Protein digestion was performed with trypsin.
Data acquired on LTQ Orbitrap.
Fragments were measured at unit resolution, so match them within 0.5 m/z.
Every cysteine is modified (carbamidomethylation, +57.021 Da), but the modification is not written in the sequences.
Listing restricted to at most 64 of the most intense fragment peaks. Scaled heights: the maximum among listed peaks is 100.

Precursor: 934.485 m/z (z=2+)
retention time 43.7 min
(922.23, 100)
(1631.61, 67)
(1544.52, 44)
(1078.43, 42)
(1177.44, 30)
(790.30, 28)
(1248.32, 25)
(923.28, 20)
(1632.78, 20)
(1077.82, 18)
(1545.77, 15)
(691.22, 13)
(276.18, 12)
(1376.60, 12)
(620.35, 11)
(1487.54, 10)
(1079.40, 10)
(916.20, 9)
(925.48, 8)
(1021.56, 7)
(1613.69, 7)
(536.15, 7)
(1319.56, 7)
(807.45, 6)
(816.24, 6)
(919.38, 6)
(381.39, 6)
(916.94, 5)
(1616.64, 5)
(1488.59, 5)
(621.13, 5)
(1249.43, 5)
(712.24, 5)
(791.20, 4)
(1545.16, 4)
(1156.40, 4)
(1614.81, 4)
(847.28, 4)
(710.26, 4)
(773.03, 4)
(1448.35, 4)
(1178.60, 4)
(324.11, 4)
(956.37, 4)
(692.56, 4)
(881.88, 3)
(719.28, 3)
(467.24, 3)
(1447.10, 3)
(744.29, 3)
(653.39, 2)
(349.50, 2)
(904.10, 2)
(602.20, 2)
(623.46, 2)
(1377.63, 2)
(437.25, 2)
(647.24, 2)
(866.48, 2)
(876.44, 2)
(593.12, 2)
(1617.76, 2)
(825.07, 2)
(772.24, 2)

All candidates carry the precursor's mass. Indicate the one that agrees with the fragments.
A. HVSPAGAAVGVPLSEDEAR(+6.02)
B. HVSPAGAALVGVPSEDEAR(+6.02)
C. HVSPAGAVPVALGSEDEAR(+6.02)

Which one? A, HVSPAGAAVGVPLSEDEAR(+6.02). b and y ions matched in the spectrum: 23 for A, 17 for B and 16 for C.

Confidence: 0.99
Assigned peaks: b3 324.11 | b7-18 602.20 | b7 620.35 | b8 691.22 | y6 712.24 | b9-18 772.24 | y16^2 773.03 | b9 790.30 | b9+i 791.20 | b10 847.28 | y8 922.23 | y8+i 923.28 | parent-18^2 925.48 | y9 1021.56 | y10 1078.43 | y10+i 1079.40 | b13 1156.40 | y11 1177.44 | y11+i 1178.60 | y12 1248.32 | y12+i 1249.43 | y13 1319.56 | y14 1376.60 | y14+i 1377.63 | b16 1487.54 | b16+i 1488.59 | y16 1544.52 | y17-18 1613.69 | b17 1616.64 | b17+i 1617.76 | y17 1631.61 | y17+i 1632.78